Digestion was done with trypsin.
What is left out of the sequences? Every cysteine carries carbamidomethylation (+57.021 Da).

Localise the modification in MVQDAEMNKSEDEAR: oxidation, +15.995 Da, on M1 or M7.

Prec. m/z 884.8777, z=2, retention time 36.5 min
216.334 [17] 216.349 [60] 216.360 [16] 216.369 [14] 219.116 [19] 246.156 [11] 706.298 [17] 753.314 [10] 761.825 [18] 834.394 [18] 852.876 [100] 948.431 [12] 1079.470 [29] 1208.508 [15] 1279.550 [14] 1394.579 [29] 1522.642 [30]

It is on M1, making the peptide M[+15.9949]VQDAEMNKSEDEAR. Take y13 2+ at 761.825, y9 at 1079.470 and y13 at 1522.642: this evidence fits M1 and not M7.

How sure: almost certain
Ion assignments:
219.116,a2
246.156,y2
706.298,y6
753.314,y13-NH3 2+
761.825,y13 2+
834.394,y7
852.876,precursor-CH4SO 2+
948.431,y8
1079.470,y9
1208.508,y10
1279.550,b11
1394.579,b12
1522.642,y13